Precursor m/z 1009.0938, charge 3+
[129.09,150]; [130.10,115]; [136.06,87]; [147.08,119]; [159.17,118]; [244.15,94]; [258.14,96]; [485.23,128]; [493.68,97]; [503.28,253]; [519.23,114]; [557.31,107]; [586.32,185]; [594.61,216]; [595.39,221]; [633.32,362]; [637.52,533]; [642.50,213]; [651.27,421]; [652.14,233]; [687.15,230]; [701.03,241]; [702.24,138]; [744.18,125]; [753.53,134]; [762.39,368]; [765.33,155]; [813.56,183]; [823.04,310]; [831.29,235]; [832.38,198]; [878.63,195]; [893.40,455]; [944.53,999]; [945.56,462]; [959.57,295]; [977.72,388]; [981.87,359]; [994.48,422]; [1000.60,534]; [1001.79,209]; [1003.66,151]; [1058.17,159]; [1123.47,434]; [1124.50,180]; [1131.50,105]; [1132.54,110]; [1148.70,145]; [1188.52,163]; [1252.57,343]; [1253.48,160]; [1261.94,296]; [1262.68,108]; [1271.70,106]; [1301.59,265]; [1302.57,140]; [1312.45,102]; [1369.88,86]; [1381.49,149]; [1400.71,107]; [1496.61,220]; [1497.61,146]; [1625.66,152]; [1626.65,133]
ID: WTHDKYQGDGIVEDEEETMENNEEK
Estimated probability: 99%
Mods: none; Formula: C126H185N33O52S; Error: +0.9 ppm; Explained intensity: 51%; Backbone bonds with an ion: 17 of 24; Species: Homo sapiens; Measured neutral mass: 3024.260 Da; Order not fixed by the main ion series: W1-T2, H3-Y6, G8-D9, N22-E24
Peak identities:
[129.09,150] (y1-H2O); [130.10,115] (n/a); [136.06,87] (immonium Y); [147.08,119] (y1); [159.17,118] (immonium W); [244.15,94] (n/a); [258.14,96] (y2-H2O); [485.23,128] (n/a); [493.68,97] (n/a); [503.28,253] (n/a); [519.23,114] (y4); [557.31,107] (n/a); [586.32,185] (n/a); [594.61,216] (n/a); [595.39,221] (n/a); [633.32,362] (y5); [637.52,533] (n/a); [642.50,213] (n/a); [651.27,421] (b11²⁺ or b5-NH3); [652.14,233] (n/a); [687.15,230] (n/a); [701.03,241] (b12²⁺); [702.24,138] (n/a); [744.18,125] (n/a); [753.53,134] (n/a); [762.39,368] (y6); [765.33,155] (b13²⁺); [813.56,183] (y13²⁺); [823.04,310] (b14²⁺); [831.29,235] (b6); [832.38,198] (n/a); [878.63,195] (b15-H2O²⁺); [893.40,455] (y7); [944.53,999] (n/a); [945.56,462] (n/a); [959.57,295] (b7); [977.72,388] (n/a); [981.87,359] (n/a); [994.48,422] (y8); [1000.60,534] (n/a); [1001.79,209] (n/a); [1003.66,151] (n/a); [1058.17,159] (b18-H2O²⁺); [1123.47,434] (y9); [1124.50,180] (y9 iso1); [1131.50,105] (b9); [1132.54,110] (b19²⁺); [1148.70,145] (n/a); [1188.52,163] (b10); [1252.57,343] (y10); [1253.48,160] (y10 iso1); [1261.94,296] (n/a); [1262.68,108] (n/a); [1271.70,106] (n/a); [1301.59,265] (b11); [1302.57,140] (b11 iso1); [1312.45,102] (n/a); [1369.88,86] (y23²⁺); [1381.49,149] (y11); [1400.71,107] (b12); [1496.61,220] (y12); [1497.61,146] (y12 iso1); [1625.66,152] (y13); [1626.65,133] (y13 iso1)

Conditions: Organism: Homo sapiens. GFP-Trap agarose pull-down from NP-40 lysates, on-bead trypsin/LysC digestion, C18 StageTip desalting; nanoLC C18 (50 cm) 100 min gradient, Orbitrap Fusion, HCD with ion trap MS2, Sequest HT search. Sample conditions: strain: HEK293T; material: cells; extract: GFP-Trap immunoprecipitate, on-bead tryptic digest. enzyme=trypsin. The measurements used Orbitrap Fusion as the mass spectrometer and HCD for fragmentation. Expect fragment mass errors of up to 0.5 m/z.